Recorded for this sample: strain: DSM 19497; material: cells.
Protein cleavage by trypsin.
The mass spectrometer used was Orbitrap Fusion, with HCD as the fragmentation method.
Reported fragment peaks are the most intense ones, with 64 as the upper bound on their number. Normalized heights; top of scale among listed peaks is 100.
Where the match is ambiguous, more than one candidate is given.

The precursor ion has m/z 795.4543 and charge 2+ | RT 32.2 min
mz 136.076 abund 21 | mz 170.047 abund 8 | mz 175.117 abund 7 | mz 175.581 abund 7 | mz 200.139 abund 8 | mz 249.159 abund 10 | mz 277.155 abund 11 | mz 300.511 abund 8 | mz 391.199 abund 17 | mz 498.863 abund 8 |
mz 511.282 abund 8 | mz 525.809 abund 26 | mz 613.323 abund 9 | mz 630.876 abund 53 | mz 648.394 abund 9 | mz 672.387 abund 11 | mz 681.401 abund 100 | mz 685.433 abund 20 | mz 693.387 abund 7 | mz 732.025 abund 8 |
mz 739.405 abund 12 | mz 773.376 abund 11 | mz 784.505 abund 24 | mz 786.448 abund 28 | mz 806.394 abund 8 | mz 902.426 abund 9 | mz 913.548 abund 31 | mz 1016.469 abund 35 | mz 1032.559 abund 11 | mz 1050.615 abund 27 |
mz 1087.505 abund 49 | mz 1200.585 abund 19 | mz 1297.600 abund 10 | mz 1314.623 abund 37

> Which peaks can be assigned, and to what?
175.117: y1 +R, 685.433: y7, 784.505: y8 +V, 913.548: y9 +E, 1050.615: y10 +H, 525.809: y10 2+, 630.876: y12 2+ +PI, 681.401: y13 2+ +T, 806.394: b7, 672.387: y13-H2O 2+, 786.448: parent-H2O 2+

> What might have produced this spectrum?
IDTPIHEVGGIAVLR, 99%

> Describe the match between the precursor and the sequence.
We calculate m/z 795.4541, so the error is +0.2 ppm.

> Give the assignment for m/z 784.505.
Assignment for m/z 784.505: y8, i.e. the last 8 residues (VGGIAVLR), charge 1+.

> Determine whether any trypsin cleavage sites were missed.
It has none.

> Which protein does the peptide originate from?
Dihydroxy-acid dehydratase (ilvD, A0A0D8FWM1), residues 373 to 387.